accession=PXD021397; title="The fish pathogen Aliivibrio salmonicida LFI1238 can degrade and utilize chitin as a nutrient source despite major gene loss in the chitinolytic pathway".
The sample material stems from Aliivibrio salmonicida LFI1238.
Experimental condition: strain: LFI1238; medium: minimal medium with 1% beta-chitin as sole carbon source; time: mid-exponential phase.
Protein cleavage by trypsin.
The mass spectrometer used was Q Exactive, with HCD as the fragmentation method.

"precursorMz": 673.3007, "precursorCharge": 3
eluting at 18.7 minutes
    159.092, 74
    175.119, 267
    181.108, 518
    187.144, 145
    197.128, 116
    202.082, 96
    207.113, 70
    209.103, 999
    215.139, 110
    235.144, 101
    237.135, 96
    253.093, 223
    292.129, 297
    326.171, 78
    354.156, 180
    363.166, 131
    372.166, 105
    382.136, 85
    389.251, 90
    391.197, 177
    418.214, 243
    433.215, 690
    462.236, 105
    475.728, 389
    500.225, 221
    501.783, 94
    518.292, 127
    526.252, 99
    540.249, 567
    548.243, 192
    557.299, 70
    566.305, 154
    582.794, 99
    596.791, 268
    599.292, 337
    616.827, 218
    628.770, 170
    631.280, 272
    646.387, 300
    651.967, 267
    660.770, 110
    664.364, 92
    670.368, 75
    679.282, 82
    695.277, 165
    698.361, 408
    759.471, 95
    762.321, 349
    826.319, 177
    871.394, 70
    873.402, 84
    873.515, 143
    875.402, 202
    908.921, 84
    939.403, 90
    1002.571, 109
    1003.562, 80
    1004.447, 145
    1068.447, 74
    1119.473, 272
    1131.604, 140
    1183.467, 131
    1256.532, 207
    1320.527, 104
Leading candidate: HAYQVVHDELMM[Oxidation]DGNSR (55%); else HAYQVVHDELM[Oxidation]MDGNSR (40%)
Organism: Aliivibrio salmonicida
Fragment annotation for the leading candidate:
175.12 → y1+ +R
433.22 → y4+ +GNS
548.24 → y5+ +D
695.28 → y6+ +M[Oxidation]
826.32 → y7+ +M
939.40 → y8+ +L
1068.45 → y9+ +E
1183.47 → y10+ +D
1320.53 → y11+ +H
660.77 → y11++
209.10 → b2+ +HA
372.17 → b3+ +Y
500.23 → b4+ +Q
599.29 → b5+ +V
698.36 → b6+ +V
418.21 → b7++ +H
475.73 → b8++ +D
540.25 → b9++ +E
596.79 → b10++ +L
631.28 → y6-CH4SO+
762.32 → y7-CH4SO+
875.40 → y8-CH4SO+
1004.45 → y9-CH4SO+
1119.47 → y10-CH4SO+
1256.53 → y11-CH4SO+
628.77 → y11-CH4SO++
354.16 → b3-H2O+
181.11 → a2+
670.37 → a6+
651.97 → prec-CH4SO+++
202.08 → internal-NS
237.14 → internal-VH
253.09 → internal-HD
292.13 → internal-YQ
363.17 → internal-AYQ
382.14 → internal-HDE
391.20 → internal-YQV
462.24 → internal-AYQV